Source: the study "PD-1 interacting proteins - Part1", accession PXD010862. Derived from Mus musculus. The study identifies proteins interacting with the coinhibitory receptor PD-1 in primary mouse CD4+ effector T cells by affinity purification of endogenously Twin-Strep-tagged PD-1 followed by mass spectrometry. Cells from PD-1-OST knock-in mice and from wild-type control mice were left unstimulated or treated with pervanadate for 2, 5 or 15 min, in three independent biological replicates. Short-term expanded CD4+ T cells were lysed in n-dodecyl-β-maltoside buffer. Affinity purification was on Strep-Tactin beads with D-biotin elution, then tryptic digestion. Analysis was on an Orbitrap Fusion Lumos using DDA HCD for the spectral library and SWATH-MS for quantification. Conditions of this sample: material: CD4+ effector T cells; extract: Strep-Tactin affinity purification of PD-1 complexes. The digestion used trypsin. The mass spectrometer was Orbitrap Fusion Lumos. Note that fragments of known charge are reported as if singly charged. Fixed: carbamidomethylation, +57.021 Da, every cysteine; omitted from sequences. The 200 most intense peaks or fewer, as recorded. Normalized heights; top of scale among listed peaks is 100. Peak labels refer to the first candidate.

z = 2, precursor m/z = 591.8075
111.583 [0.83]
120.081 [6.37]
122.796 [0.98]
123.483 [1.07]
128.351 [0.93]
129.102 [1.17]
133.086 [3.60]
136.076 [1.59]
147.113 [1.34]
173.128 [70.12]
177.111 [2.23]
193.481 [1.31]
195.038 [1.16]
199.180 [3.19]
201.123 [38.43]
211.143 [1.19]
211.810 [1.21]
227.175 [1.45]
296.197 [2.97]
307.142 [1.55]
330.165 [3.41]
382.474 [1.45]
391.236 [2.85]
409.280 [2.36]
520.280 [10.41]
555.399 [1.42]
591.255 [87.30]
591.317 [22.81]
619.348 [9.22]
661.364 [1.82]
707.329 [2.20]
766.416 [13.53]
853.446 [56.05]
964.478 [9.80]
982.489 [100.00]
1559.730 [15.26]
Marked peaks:
| m/z | ion |
|---|---|
| 120.081 | immonium F |
| 129.102 | y1-H2O |
| 147.113 | y1 |
| 173.128 | a2 |
| 201.123 | b2 |
| 330.165 | b3 |
| 391.236 | y3 |
| 520.280 | y4 |
| 619.348 | y5 |
| 766.416 | y6 |
| 853.446 | y7 |
| 964.478 | y8-H2O |
| 982.489 | y8 |
Peptide call: SLESFVELMK
Chance of being right: 99%
Lower-ranked matches: n/a
Modifications: none; Elemental formula: C53H87N11O17S; Calculated monoisotopic mass: 1181.6002 Da; Cleavages seen: 7 of 9; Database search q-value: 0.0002; Measured neutral mass: 1181.600 Da